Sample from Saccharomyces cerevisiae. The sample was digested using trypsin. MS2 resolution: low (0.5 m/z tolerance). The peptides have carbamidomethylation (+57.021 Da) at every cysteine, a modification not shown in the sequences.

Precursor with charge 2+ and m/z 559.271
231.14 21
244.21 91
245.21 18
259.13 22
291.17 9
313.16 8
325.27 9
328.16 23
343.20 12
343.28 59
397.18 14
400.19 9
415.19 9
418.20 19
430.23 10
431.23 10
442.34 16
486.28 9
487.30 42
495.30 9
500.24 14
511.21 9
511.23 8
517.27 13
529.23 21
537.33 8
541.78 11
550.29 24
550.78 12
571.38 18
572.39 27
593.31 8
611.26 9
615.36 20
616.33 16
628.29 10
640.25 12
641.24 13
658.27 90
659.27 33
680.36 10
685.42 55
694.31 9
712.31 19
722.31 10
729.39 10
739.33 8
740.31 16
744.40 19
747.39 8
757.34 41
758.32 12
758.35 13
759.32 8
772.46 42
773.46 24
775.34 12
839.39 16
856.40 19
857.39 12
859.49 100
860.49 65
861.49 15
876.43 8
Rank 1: EESSNEVVPK
Confidence: confident
Calculated mass: 1116.5299 Da
Backbone bonds with an ion: 7 of 9
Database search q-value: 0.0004
Taxon: Saccharomyces cerevisiae
Measured neutral mass: 1116.527 Da
Assigned peaks:
244.21	y2
343.28	y3
442.34	y4
571.38	y5
685.42	y6
772.46	y7
859.49	y8
430.23	y8(2+)
259.13	b2
775.34	b7
325.27	y3-H2O
328.16	b3-H2O
415.19	b4-H2O
529.23	b5-H2O
658.27	b6-H2O
757.34	b7-H2O
856.40	b8-H2O
231.14	a2
550.29	p-H2O(2+)
659.27	b6-H2O iso1
773.46	y7 iso1
860.49	y8 iso1